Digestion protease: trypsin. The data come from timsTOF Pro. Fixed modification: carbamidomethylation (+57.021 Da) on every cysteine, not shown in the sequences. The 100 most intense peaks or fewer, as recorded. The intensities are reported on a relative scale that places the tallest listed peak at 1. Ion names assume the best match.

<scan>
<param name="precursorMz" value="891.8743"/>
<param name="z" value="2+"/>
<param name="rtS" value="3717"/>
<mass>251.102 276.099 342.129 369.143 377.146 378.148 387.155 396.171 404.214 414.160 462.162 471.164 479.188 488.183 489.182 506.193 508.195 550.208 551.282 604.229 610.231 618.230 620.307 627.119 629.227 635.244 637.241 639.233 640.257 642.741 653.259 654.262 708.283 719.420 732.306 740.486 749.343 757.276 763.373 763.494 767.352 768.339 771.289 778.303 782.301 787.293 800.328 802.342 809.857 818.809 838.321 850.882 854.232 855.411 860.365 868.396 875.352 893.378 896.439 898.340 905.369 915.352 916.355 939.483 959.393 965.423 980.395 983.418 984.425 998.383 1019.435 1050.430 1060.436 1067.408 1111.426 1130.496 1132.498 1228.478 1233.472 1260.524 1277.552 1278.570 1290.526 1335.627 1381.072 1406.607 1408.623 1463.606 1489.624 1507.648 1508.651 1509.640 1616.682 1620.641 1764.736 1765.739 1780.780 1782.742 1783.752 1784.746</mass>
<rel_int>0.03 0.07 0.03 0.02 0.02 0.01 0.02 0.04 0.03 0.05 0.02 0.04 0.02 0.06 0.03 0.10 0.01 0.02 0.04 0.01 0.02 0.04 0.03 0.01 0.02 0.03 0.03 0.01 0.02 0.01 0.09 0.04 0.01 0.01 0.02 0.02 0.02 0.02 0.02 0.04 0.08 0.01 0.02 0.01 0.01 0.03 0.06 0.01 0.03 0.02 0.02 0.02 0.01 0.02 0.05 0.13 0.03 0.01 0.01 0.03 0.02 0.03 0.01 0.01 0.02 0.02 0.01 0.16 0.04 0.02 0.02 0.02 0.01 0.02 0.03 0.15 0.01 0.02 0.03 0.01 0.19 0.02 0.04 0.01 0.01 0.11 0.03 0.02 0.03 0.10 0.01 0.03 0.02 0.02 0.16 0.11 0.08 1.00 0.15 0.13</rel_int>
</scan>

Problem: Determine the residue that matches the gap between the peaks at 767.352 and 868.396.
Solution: The residue matching the gap of 101.044 is threonine (T), residue mass 101.048.

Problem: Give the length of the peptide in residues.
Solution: Length: 15 residues.

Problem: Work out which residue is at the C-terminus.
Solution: Lysine [K].

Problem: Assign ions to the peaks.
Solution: 276.099 -> b2, 377.146 -> b3, 378.148 -> b3 iso1, 404.214 -> y4, 488.183 -> b4-H2O, 489.182 -> b4-H2O iso1, 506.193 -> b4, 551.282 -> y5, 620.307 -> y6-H2O, 635.244 -> b5-H2O, 653.259 -> b5, 654.262 -> b5 iso1, 749.343 -> y7-H2O, 767.352 -> y7, 782.301 -> b6-H2O, 800.328 -> b6, 809.857 -> y14-NH3^2, 868.396 -> y8, 898.340 -> b7-NH3, 915.352 -> b7, 916.355 -> b7 iso1, 965.423 -> y9-H2O, 983.418 -> y9, 984.425 -> y9 iso1, 998.383 -> b8-H2O, 1130.496 -> y10, 1260.524 -> y11-NH3, 1277.552 -> y11, 1406.607 -> y12, 1489.624 -> y13-H2O, 1507.648 -> y13, 1508.651 -> y13 iso1, 1782.742 -> parent, 1783.752 -> parent iso1, 1784.746 -> parent iso2

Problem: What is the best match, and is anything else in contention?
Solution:
- M[Oxidation]QTEFFDTESFADAK, probability 0.99

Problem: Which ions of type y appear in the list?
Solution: y4, y5, y7, y8, y9, y10, y11, y12 and y13.

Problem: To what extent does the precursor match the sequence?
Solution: The m/z calculates to 891.8800, so the error is -6.4 ppm.